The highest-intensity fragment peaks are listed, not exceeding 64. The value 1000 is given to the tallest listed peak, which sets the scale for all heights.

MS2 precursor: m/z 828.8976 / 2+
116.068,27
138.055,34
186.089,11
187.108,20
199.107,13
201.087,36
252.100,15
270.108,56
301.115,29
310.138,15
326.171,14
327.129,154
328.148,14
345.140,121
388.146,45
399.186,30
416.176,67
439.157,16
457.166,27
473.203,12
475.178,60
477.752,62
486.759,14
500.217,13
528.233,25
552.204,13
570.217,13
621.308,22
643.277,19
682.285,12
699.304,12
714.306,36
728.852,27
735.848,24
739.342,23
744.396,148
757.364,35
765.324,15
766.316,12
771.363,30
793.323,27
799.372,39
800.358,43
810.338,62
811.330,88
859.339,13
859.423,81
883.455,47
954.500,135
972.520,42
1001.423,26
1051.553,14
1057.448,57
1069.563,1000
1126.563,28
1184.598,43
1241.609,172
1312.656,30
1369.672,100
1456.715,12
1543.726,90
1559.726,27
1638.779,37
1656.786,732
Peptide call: [+42.0106]-ASSGAGDPLDSKRGEAP
Reliability: 99%
PTMs: acetylation on the N-terminus | Chemical formula: C67H109N21O28 | Theoretical neutral mass: 1655.7751 Da | Precursor error: +3.4 ppm | Intensity explained: 77% | Bond coverage: 12 of 16 | Protein match: Cytochrome c oxidase assembly factor 3 homolog, mitochondrial (COA3, Q9Y2R0) | Neutral mass: 1655.781 Da | Order taken from the database: S11-E15
Peak identities: 187.108 [y2 +AP], 744.396 [y7], 859.423 [y8 +D], 972.520 [y9 +L], 486.759 [y9 2+], 1069.563 [y10 +P], 1184.598 [y11 +D], 1241.609 [y12 +G], 621.308 [y12 2+], 1312.656 [y13 +A], 1369.672 [y14 +G], 1456.715 [y15 +S], 728.852 [y15 2+], 1543.726 [y16 +S], 201.087 [b2 +[+42.0106]-AS], 345.140 [b4 +SG], 416.176 [b5 +A], 473.203 [b6 +G], 735.848 [b15 2+], 771.363 [b16 2+ +A], 954.500 [y9-H2O], 477.752 [y9-H2O 2+], 1051.553 [y10-H2O], 270.108 [b3-H2O], 327.129 [b4-H2O], 570.217 [b7-H2O], 1656.786 [parent], 186.089 [int. GAG], 301.115 [int. GAGD], 326.171 [int. DPL]

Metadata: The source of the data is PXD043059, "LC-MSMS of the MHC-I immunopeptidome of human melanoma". Derived from Homo sapiens. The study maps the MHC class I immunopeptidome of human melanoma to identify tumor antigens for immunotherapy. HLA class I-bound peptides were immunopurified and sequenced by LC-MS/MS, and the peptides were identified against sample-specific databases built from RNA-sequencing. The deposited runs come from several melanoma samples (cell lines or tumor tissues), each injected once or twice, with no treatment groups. The experiment did not involve protease digestion of the sample. Spectra from orbitrap.